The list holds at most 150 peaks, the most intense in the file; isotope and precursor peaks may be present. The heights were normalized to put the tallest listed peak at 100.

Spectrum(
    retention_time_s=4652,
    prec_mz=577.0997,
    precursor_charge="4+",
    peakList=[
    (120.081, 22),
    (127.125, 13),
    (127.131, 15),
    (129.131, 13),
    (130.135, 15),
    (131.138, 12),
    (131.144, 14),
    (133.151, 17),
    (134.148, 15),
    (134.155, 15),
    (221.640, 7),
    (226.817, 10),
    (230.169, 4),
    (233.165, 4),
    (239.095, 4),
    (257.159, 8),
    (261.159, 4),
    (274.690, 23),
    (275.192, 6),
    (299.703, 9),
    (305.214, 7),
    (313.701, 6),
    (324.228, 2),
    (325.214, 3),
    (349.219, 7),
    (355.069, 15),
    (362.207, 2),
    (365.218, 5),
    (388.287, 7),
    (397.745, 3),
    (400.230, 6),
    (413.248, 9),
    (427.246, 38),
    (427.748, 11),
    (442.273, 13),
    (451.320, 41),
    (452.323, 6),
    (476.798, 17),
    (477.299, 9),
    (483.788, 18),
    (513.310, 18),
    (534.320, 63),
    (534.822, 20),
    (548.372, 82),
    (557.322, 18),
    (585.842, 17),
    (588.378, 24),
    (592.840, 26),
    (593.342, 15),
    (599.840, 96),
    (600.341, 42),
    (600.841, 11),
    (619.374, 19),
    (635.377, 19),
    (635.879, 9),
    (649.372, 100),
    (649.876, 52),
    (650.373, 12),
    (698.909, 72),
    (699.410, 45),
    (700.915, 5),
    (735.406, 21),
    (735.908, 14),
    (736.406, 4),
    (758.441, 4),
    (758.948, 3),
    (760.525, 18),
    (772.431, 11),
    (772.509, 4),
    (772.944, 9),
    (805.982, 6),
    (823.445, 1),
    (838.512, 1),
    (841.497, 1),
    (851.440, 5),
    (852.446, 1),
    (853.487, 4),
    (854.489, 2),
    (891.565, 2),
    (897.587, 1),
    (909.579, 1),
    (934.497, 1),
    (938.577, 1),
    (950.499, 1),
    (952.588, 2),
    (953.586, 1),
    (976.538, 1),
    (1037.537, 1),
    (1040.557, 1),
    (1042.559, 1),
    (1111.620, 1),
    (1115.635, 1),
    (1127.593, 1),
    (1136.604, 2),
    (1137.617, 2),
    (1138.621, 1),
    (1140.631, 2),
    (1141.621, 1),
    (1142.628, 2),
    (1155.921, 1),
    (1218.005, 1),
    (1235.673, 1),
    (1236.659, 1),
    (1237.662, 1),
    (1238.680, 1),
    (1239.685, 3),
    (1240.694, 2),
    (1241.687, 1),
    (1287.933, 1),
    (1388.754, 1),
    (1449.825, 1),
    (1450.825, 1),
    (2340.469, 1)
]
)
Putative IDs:
- [TMTpro]-DK[TMTpro]TNMVVFLTPK[TMTpro] (99%)
Monoisotopic mass: 2304.3697 Da
Precursor error: -0.0 ppm
Explained intensity: 62%
From protein: General secretion pathway protein D (gspD, Q6MMM9)
Protein positions: 693-704
Taxon: Bdellovibrio bacteriovorus
Measured neutral mass: 2304.370 Da
Assignments:
451.320	y1+
548.372	y2+
274.690	y2++
325.214	y3++
909.579	y5+
534.320	b4++
599.840	b5++
649.372	b6++
698.909	b7++
891.565	y5-H2O+
233.165	internal FL-CO
261.159	internal FL
362.207	internal FLT
120.081	imm(F)
305.214	intact tag
127.125	reporter ion
127.131	reporter ion
129.131	reporter ion
130.135	reporter ion
131.138	reporter ion
131.144	reporter ion
133.151	reporter ion
134.148	reporter ion
134.155	reporter ion
275.192	y2++ iso1
452.323	y1+ iso1
534.822	b4++ iso1
600.341	b5++ iso1
600.841	b5++ iso2
649.876	b6++ iso1
650.373	b6++ iso2
699.410	b7++ iso1

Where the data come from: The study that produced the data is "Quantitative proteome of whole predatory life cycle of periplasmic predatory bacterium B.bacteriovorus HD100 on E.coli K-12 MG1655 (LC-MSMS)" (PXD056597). The sample was sourced from Bdellovibrio bacteriovorus HD100. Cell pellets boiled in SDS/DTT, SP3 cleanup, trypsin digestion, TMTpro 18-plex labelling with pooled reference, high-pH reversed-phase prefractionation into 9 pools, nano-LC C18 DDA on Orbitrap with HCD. Recorded for this sample: strain: HD100 and K-12 MG1655; material: cell pellet; genotype: wild type; medium: Ca/HEPES buffer. Digested with trypsin. Mass spectrometer used: Orbitrap Fusion Lumos.